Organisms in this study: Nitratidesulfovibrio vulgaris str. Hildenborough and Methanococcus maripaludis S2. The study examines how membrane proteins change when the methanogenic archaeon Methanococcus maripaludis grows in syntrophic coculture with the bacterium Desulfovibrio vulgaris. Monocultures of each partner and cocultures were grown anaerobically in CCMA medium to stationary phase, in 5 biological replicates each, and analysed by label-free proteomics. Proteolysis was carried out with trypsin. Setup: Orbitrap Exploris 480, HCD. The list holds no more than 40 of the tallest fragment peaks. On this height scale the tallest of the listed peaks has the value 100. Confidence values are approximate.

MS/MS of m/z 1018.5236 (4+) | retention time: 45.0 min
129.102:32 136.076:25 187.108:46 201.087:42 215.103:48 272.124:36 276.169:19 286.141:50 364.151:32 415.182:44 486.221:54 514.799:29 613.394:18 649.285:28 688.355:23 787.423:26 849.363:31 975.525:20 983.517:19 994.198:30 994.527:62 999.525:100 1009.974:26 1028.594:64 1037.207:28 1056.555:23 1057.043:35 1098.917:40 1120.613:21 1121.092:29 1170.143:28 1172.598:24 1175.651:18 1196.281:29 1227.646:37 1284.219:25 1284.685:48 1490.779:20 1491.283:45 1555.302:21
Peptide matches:
1. DVAEAYEAIEGGADIIDVKNPPEGSLGANFPWVIKETR - 90%
Mods: none | Molecular formula: C182H280N46O60 | Precursor mass error: +9.3 ppm | Explained intensity: 71% | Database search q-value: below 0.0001 | Protein: (5-formylfuran-3-yl)methyl phosphate synthase (mfnB, Q6LZC1) | Species: Methanococcus maripaludis | Precursor neutral mass: 4070.065 Da | Residues whose order the peaks leave open: D1-V2, E7-A8, G11-I16, P21-N29, P31-E36, T37-R38
Annotated peaks:
imm. Y: 136.076
a2: 187.108
internal-AE: 201.087
b2: 215.103
internal-AEA: 272.124
y2: 276.169
b3: 286.141
internal-EAY: 364.151
b4: 415.182
b5: 486.221
y8++: 514.799
b6: 649.285
b8: 849.363
y28+++: 994.198
y28+++ isotope: 994.527
y18++: 999.525
y8: 1028.594
y29+++: 1037.207
y19++: 1056.555
y20++: 1120.613
y21++: 1170.143
y9: 1175.651
y22++: 1227.646
y28++: 1490.779
y28++ isotope: 1491.283
y29++: 1555.302